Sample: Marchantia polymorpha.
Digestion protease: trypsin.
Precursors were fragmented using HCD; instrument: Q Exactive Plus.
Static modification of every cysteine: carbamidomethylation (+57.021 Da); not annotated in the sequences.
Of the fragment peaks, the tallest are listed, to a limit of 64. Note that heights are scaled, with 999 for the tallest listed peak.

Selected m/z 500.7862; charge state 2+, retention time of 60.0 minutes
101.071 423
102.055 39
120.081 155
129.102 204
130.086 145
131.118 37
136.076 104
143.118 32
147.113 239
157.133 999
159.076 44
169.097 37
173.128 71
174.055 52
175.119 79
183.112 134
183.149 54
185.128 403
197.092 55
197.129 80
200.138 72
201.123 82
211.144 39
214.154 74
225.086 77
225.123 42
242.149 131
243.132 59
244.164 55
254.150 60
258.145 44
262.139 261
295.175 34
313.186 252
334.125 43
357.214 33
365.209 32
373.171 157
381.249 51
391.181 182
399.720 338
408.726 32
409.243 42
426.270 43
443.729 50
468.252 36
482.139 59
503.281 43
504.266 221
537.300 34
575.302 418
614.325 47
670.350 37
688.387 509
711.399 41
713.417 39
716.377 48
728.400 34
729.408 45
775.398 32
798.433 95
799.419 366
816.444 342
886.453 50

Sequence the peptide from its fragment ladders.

A neutral mass of 999.558 Da follows from the precursor at m/z 500.7862 with charge 2+.

y series from the C-terminal end, starting value H2O + H+ (19.018):
y1 147.113: +128.095 = K
y2 262.139: +115.026 = D
y3 391.181: +129.042 = E
y4 504.266: +113.085 = L/I
y5 575.302: +71.036 = A
y6 688.387: +113.085 = L/I
y7 816.444: +128.057 = Q
From the last y ion to the intact peptide (MH+): 184.12 = a gap, perhaps A + L/I

Beginning at a proton (1.007), read the b ions from the N-terminus:
b2 185.128: +184.121 = a gap, perhaps A + L/I
b3 313.186: +128.058 = Q
b4 426.270: +113.084 = L/I

Putting the steps together: [184.121]QLALEDK. This is not a full sequence. L = Leu or Ile.

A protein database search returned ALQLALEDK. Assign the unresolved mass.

184.121 Da is AL, whose residues add up to 184.121.
Peptide mass: 999.560 Da (calculated).

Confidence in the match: near certain
What each peak is:
101.071 → immonium Q
102.055 → immonium E
129.102 → y1-18
130.086 → y1-17
147.113 → y1
157.133 → a2
185.128 → b2
214.154 → internal LQ-28
225.123 → internal LE-18
242.149 → internal LQ
243.132 → internal LE
262.139 → y2
295.175 → b3-18
313.186 → b3
373.171 → y3-18
391.181 → y3
399.720 → y7-18^2+
408.726 → y7^2+
409.243 → b4-17
426.270 → b4
504.266 → y4
575.302 → y5
688.387 → y6
798.433 → y7-18
799.419 → y7-17
816.444 → y7